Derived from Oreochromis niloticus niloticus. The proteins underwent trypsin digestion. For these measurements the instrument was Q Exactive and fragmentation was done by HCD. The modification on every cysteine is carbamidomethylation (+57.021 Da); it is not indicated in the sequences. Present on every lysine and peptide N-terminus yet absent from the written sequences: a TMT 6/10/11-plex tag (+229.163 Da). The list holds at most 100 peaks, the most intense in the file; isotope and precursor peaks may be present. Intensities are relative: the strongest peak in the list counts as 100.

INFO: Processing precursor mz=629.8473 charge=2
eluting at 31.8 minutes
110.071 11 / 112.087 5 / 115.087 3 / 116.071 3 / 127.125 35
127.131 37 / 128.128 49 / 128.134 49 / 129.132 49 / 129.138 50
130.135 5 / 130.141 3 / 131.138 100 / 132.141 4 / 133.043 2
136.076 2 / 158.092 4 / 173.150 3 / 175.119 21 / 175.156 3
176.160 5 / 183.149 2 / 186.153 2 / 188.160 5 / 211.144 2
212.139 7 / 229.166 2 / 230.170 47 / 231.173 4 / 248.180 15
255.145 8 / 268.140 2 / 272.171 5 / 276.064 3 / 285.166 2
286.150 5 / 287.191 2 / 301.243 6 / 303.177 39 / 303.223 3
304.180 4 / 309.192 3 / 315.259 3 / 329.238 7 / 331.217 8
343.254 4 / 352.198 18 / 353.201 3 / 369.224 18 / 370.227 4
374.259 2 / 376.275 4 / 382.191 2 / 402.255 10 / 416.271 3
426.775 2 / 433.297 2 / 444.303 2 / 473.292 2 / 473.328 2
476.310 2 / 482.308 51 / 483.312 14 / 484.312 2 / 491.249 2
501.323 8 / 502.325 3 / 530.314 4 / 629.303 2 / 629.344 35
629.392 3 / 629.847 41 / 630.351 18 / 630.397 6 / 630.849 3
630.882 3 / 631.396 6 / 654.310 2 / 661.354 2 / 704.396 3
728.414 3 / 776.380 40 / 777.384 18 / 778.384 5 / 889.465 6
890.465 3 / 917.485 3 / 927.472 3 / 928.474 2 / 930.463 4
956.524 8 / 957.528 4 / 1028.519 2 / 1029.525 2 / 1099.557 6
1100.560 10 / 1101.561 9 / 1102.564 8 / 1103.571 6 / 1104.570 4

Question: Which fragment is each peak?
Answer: 175.119 is y(1) +R, 303.177 is y(2) +Q, 930.463 is y(9), 329.238 is b(1) +V, 416.271 is b(2) +S, 473.292 is b(3) +G, 530.314 is b(4) +G, 728.414 is b(6) +PT, 956.524 is b(8) +LD, 158.092 is y(1)-NH3, 285.166 is y(2)-H2O, 286.150 is y(2)-NH3, 301.243 is a(1), 629.847 is prec(2+), 112.087 is imm R-NH3, 230.170 is tag ion, 127.125 is tag reporter, 127.131 is tag reporter, 128.128 is tag reporter, 128.134 is tag reporter, 129.132 is tag reporter, 129.138 is tag reporter, 130.135 is tag reporter, 130.141 is tag reporter, 131.138 is tag reporter, 132.141 is tag reporter isotope, 231.173 is tag ion isotope, 304.180 is y(2) isotope, 630.351 is prec(2+) isotope, 630.849 is prec(2+) 2nd isotope, 957.528 is b(8) isotope

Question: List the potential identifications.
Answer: VSGGPTLDQR
Conf.: 0.95
Probable co-eluting peptide: TAVCDIPPR, 2+, precursor 629.34. Ions: 272.171 is y(2), 369.224 is y(3), 402.255 is b(2), 482.308 is y(4), 501.323 is b(3), 661.354 is b(4), 776.380 is b(5), 889.465 is b(6), 927.472 is y(8)